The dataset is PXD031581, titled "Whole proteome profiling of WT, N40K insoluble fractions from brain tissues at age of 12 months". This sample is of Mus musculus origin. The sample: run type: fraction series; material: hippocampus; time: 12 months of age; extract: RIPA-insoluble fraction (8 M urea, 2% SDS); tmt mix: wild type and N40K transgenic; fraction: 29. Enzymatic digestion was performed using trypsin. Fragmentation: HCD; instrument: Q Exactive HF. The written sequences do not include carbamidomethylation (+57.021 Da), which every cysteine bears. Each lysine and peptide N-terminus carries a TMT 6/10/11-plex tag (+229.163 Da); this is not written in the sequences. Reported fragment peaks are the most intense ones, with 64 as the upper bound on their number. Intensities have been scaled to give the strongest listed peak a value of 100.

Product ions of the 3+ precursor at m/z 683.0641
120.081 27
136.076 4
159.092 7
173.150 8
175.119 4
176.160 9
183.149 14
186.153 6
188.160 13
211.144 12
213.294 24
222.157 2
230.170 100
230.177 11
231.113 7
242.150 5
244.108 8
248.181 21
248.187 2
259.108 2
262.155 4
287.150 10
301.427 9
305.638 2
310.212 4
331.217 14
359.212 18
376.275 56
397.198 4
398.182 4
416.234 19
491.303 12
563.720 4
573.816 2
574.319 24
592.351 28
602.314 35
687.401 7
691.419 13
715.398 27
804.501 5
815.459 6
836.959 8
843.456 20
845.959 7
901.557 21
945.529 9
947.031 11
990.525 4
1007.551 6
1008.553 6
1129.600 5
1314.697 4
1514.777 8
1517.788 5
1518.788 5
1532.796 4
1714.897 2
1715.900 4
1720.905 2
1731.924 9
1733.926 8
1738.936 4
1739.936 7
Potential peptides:
* EGWLQFRPLVTDK (prob. 99%)
PTMs: only the fixed ones
Elemental formula: C90[13C]8H153N21[15N]2O24
Matched intensity: 66%
Bond coverage: 12 of 12
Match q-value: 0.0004
Protein's organism: Mus musculus
Measured neutral mass: 2046.170 Da
Order taken from the database: none
Peak assignments: 230.170 cleaved tag, 376.275 y1+, 602.314 b3+, 592.351 y3+, 715.398 b4+, 120.081 immonium F, 574.319 a3+, 901.557 y6+, 843.456 b5+, 416.234 b2+, 359.212 b1+, 183.149 int(PL-CO), 331.217 a1+, 691.419 y4+, 211.144 int(PL), 491.303 y2+, 244.108 int(GW), 159.092 immonium W, 687.401 a4+, 815.459 a5+, 1129.600 b7-NH3+, 804.501 y5+, 242.150 int(LQ), 990.525 b6+, 310.212 int(PLV), 573.816 b7++